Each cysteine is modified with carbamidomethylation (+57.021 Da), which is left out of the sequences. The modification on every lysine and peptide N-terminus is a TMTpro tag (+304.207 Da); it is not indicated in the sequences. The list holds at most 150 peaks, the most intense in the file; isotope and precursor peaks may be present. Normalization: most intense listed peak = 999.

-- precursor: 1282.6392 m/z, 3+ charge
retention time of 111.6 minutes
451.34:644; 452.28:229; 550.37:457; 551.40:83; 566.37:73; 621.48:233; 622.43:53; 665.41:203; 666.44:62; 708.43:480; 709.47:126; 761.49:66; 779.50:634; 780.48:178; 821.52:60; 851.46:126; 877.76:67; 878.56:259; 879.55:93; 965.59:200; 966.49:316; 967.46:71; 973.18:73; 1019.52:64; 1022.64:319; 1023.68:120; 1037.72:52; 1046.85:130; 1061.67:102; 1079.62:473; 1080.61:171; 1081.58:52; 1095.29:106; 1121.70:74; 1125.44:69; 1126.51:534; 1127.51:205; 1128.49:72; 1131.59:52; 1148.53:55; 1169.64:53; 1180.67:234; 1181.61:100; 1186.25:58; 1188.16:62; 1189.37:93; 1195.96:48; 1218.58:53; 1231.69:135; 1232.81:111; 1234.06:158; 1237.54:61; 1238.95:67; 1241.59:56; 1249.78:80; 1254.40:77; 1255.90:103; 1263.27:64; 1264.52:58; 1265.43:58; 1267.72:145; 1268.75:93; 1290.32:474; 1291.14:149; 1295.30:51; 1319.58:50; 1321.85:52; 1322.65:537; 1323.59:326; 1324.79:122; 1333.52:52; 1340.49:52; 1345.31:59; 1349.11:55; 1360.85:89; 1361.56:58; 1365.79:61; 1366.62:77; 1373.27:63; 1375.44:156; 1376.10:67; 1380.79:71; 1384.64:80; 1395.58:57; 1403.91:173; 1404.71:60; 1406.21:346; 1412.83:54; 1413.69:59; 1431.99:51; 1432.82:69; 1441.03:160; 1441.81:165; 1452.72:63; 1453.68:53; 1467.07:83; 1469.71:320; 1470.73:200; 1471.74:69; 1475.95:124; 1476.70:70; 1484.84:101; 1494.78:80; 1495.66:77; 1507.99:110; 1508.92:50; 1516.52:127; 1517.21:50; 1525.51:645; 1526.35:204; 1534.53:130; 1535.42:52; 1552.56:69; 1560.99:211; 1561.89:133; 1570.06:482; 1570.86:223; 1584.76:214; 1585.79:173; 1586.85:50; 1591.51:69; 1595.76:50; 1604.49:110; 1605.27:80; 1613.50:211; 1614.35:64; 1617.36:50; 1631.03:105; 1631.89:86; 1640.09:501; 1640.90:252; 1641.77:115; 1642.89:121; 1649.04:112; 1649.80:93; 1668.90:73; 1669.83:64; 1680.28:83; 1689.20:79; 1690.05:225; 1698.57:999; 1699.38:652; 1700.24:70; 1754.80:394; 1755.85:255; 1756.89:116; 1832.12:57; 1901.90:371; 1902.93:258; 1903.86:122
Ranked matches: {"FNVGEDCPVFDGLFEFCQLSTGGSVASAVK": 0.99}
Chemical formula: C159[13C]14H263N37[15N]4O53S2 | Theoretical neutral mass: 3844.8937 Da | Mass error: +0.5 ppm | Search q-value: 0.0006 | Source protein: Histone deacetylase 1 (HDAC1, Q13547) | Protein positions: 94-123 | Organism: Homo sapiens
Fragment matches:
- 451.34: y1
- 550.37: y2
- 621.48: y3
- 708.43: y4
- 779.50: y5
- 878.56: y6
- 965.59: y7
- 1022.64: y8
- 1079.62: y9
- 1180.67: y10
- 1267.72: y11
- 1380.79: y12
- 1668.90: y14
- 973.18: y16++
- 1046.85: y17++
- 1131.59: y19++
- 1189.37: y20++
- 1360.85: y23++
- 566.37: b2
- 665.41: b3
- 851.46: b5
- 966.49: b6
- 1126.51: b7
- 1322.65: b9
- 1469.71: b10
- 1584.76: b11
- 1754.80: b13
- 1901.90: b14
- 1169.64: b17++
- 1290.32: b19++
- 1412.83: b22++
- 1484.84: b24++
- 1534.53: b25++
- 1570.06: b26++
- 1613.50: b27++
- 1649.04: b28++
- 1698.57: b29++
- 761.49: y5-H2O
- 1061.67: y9-H2O
- 1249.78: y11-H2O
- 1452.72: b10-NH3
- 1441.03: y24++ or b23++
- 551.40: y2 13C
- 622.43: y3 13C
- 666.44: b3 13C
- 709.47: y4 13C
- 780.48: y5 13C
- 879.55: y6 13C
- 967.46: b6 13C
- 1023.68: y8 13C
- 1080.61: y9 13C
- 1127.51: b7 13C
- 1181.61: y10 13C
- 1268.75: y11 13C
- 1323.59: b9 13C
- 1453.68: b10-NH3 13C
- 1470.73: b10 13C
- 1585.79: b11 13C
- 1669.83: y14 13C
- 1755.85: b13 13C
- 1902.93: b14 13C

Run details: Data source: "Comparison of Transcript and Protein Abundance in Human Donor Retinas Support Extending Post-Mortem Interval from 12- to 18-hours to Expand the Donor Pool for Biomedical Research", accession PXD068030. The sample analysed here came from Homo sapiens. The sample: material: retina (macular punch inferior to fovea); mixed in multiplex: post-mortem interval 12 h and 18 h, 7 donors; fraction: high pH fraction 31% acetonitrile. Proteolysis was carried out with trypsin. Instrument used: Orbitrap Eclipse. Fragmentation used: CID. Low-resolution MS/MS; allow 0.5 m/z on fragment masses.